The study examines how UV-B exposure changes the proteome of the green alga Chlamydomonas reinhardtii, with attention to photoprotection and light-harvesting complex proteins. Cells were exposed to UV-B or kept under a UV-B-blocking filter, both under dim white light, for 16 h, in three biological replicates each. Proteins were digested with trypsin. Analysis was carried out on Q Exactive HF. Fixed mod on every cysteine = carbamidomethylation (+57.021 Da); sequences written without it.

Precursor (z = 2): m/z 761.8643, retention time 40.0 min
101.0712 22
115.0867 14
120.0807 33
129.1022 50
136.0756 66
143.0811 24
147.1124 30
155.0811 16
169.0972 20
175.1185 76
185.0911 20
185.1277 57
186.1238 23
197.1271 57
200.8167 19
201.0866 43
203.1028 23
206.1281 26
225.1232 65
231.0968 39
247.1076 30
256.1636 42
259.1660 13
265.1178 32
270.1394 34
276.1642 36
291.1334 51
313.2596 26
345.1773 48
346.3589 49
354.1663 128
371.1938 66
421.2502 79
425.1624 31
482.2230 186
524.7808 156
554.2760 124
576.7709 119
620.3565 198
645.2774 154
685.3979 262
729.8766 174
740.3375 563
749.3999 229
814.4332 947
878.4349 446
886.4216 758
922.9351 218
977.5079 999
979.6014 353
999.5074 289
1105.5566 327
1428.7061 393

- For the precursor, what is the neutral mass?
  With 1.00728 as the proton mass, (m/z − 1.00728) × 2 = 1521.714 Da.

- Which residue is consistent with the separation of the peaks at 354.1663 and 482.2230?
  The observed gap, 128.0567, agrees with the residue mass of glutamine (Q), 128.0586.

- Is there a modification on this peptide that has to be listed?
  Reportable modification: yes; cyclisation to pyroglutamate on the N-terminus and oxidation on M10.

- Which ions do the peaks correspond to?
  101.0712,Q immonium
129.1022,y(1)-H2O
136.0756,Y immonium
147.1124,y(1)
197.1271,a(2)
225.1232,b(2)
354.1663,b(3)
371.1938,int(LEQ)
482.2230,b(4)
576.7709,y(9)-NH3++
620.3565,y(5)
645.2774,b(5)
685.3979,y(6)-CH4SO
749.3999,y(6)
878.4349,y(7)
977.5079,y(8)-CH4SO
1105.5566,y(9)-CH4SO

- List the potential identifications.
  [-17.0265]-QLEQYEEAVM[+15.9949]RK
Estimated confidence: 0.99
Other candidates: nothing close